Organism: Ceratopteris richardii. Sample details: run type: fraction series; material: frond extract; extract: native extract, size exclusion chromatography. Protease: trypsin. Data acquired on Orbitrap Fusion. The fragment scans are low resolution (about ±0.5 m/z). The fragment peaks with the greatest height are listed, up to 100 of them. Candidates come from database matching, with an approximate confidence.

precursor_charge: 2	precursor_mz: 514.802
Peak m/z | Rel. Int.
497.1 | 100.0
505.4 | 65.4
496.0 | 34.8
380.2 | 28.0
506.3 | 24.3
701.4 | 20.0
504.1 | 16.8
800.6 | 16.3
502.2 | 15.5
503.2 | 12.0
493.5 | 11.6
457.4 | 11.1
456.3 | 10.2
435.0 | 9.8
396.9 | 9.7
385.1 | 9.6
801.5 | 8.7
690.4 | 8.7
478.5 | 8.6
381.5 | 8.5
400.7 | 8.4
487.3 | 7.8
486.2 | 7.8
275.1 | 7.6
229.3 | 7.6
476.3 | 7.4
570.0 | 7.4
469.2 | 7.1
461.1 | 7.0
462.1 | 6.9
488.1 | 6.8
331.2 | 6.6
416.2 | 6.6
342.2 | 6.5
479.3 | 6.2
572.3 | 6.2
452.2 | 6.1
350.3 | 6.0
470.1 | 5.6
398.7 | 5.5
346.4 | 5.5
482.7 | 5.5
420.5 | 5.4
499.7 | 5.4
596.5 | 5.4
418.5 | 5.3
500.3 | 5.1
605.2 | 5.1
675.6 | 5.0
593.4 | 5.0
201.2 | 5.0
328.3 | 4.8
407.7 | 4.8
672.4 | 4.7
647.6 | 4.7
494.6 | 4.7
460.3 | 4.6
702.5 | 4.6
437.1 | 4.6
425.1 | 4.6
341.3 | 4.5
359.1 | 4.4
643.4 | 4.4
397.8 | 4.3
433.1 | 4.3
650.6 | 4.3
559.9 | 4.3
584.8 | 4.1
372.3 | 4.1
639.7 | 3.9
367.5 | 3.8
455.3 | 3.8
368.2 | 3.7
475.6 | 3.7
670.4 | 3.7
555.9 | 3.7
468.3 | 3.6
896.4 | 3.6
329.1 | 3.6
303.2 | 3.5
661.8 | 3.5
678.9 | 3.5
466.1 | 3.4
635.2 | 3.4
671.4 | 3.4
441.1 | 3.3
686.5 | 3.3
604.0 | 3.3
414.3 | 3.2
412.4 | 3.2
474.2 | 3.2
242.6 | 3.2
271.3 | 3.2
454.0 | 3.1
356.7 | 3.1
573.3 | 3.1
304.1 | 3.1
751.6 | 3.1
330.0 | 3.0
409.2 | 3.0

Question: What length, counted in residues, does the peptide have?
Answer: Number of residues: 10.

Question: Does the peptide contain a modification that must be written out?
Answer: Negative.

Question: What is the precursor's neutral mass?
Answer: The neutral mass is 1027.589 Da, from (m/z − 1.00728) × 2.

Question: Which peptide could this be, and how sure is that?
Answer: DIVEIIAAGK, 0.98

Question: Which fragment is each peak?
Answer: 201.2 is a2; 229.3 is b2; 346.4 is y4; 400.7 is y8^2; 457.4 is b4 or y9^2; 505.4 is prec-18^2; 701.4 is y7; 702.5 is y7 M+1; 800.6 is y8; 801.5 is y8 M+1